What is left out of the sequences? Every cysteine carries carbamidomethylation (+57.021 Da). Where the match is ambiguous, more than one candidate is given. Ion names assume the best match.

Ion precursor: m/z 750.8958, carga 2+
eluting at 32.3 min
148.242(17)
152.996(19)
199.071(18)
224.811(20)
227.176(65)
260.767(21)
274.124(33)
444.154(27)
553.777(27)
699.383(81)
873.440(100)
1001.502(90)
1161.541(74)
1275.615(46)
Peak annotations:
  699.38 y7
  873.44 y9
  1001.50 y10
  1161.54 y11
  227.18 b2
  274.12 internal-LC
Possible identities:
1) ILLCQSSPASAPTR - highly likely
Elemental formula: C63H109N19O21S
Calculated monoisotopic mass: 1499.7766 Da
Mass error: +0.3 ppm
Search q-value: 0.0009
Protein: NADH dehydrogenase [ubiquinone] 1 alpha subcomplex subunit 2 (At5g47890, Q9FIJ2)
Protein positions: 16-29

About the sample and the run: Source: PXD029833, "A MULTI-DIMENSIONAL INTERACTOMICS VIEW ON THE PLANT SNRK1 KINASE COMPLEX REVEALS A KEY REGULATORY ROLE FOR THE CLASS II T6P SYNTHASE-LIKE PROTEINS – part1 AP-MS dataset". The sample was sourced from Arabidopsis thaliana. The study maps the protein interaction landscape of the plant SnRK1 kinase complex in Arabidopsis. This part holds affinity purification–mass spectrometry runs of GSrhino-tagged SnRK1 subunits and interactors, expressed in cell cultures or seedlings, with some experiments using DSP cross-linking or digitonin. The protein sample was treated with trypsin for digestion.